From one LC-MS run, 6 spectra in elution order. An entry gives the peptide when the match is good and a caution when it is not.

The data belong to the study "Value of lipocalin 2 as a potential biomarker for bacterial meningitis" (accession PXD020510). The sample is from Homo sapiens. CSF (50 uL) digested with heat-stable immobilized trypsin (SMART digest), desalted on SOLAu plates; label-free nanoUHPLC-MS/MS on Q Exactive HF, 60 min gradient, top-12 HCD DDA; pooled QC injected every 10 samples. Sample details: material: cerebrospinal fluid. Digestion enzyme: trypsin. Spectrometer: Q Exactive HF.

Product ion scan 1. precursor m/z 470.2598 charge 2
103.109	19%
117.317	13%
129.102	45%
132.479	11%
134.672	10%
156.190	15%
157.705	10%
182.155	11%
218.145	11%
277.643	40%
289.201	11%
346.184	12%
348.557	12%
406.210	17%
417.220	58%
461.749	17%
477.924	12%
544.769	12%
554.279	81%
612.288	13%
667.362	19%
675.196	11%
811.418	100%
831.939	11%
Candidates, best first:
* KGSLHANGR, 0.99
Elemental formula: C38H66N16O12
Theoretical neutral mass: 938.5046 Da
Residues whose order the peaks leave open: G2-S3, N7-R9
Marked peaks: [(811.418, "y8"), (554.279, "y5"), (417.220, "y4"), (277.643, "y5++"), (667.362, "y6"), (406.210, "y8++"), (461.749, "prec-NH3++"), (346.184, "y3")]

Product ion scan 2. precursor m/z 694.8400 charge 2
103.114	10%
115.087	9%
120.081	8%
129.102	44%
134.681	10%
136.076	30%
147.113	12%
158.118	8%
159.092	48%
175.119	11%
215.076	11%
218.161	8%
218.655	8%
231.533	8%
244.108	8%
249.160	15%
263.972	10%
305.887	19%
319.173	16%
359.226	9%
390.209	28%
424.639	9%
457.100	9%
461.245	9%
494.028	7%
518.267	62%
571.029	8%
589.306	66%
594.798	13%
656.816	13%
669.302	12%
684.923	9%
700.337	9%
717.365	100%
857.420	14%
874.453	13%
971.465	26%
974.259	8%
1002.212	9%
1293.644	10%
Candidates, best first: unassigned

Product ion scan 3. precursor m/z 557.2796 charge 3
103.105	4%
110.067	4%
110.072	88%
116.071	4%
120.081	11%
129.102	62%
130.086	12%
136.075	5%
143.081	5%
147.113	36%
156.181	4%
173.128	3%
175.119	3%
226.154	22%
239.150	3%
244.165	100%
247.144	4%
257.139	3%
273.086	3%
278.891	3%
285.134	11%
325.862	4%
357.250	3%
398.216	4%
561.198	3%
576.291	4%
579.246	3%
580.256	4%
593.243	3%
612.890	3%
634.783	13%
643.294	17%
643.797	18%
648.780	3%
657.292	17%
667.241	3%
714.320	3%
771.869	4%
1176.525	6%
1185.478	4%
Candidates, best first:
* KYFHHNSDFHIPK, 0.90
Elemental formula: C79H108N22O19
Theoretical neutral mass: 1668.8161 Da
Residues whose order the peaks leave open: K1-H4, H5-F9
Marked peaks: [(244.165, "y2"), (110.072, "imm. H"), (129.102, "y1-H2O"), (147.113, "y1"), (226.154, "y2-H2O"), (657.292, "b10++"), (130.086, "y1-NH3"), (120.081, "imm. F"), (285.134, "internal FH"), (1176.525, "b9"), (136.075, "imm. Y"), (398.216, "internal FHI"), (580.256, "b9-NH3++"), (576.291, "b4"), (257.139, "internal FH-CO"), (648.780, "b10-NH3++"), (357.250, "y3")]

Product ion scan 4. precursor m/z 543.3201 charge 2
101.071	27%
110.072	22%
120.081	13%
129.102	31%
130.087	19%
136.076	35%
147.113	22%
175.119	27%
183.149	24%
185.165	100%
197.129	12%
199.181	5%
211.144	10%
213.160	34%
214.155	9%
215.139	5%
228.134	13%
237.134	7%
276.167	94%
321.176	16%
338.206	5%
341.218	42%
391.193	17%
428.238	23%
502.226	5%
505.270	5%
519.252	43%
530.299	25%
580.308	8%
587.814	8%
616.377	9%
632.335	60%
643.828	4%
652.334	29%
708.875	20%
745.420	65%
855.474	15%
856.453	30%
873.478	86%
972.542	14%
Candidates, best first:
* IVQLIQDTR, 0.99
Elemental formula: C47H84N14O15
Theoretical neutral mass: 1084.6241 Da
Residues whose order the peaks leave open: none
Marked peaks: [(185.165, "a2"), (276.167, "y2"), (873.478, "y7"), (745.420, "y6"), (632.335, "y5"), (519.252, "y4"), (341.218, "b3"), (213.160, "b2"), (856.453, "y7-NH3"), (175.119, "y1"), (101.071, "imm. Q"), (428.238, "y7-H2O++"), (391.193, "y3"), (855.474, "y7-H2O"), (972.542, "y8"), (228.134, "internal VQ"), (502.226, "y4-NH3")]

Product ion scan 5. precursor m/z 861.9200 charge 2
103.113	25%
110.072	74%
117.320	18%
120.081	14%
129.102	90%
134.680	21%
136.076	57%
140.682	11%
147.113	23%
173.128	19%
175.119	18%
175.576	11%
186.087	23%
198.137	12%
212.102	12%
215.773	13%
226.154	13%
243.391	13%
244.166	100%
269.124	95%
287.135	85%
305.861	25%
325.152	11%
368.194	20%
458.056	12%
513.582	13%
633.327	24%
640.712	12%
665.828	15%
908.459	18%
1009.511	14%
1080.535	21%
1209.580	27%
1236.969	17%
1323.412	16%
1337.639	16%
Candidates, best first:
* ANTVQEATFQM(ox)ELPK, 0.99
Elemental formula: C74H119N19O26S
Theoretical neutral mass: 1721.8294 Da
Residues whose order the peaks leave open: A1-N2, F9-Q10, M11-L13
Marked peaks: [(244.166, "y2"), (269.124, "b3-H2O"), (129.102, "y1-H2O"), (287.135, "b3"), (1209.580, "y10"), (633.327, "y5"), (147.113, "y1"), (186.087, "b2"), (1080.535, "y9"), (368.194, "b4-H2O"), (908.459, "y7"), (1337.639, "y11"), (120.081, "imm. F"), (1009.511, "y8"), (226.154, "y2-H2O")]

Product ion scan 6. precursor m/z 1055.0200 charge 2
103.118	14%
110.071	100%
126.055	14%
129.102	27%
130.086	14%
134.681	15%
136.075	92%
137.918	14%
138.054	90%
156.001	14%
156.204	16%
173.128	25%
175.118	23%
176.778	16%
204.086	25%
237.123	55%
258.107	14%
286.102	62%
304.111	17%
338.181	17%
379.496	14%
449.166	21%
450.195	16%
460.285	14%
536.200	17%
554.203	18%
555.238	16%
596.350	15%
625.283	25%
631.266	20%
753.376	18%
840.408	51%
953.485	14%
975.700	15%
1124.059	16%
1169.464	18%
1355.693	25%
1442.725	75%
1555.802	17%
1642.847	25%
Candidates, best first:
* DSTYSLSSTLTLSKADYEK, 0.99
Elemental formula: C91H145N21O36
Theoretical neutral mass: 2108.0161 Da
Residues whose order the peaks leave open: D1-T3, S8-T11, D16-K19
Marked peaks: [(136.075, "imm. Y"), (1442.725, "y13"), (286.102, "b3-H2O"), (840.408, "y7"), (129.102, "y1-H2O"), (1642.847, "y15"), (1355.693, "y12"), (625.283, "y5"), (449.166, "b4-H2O"), (753.376, "y6"), (554.203, "b5"), (304.111, "b3"), (1555.802, "b15"), (536.200, "b5-H2O"), (953.485, "y8"), (130.086, "y1-NH3")]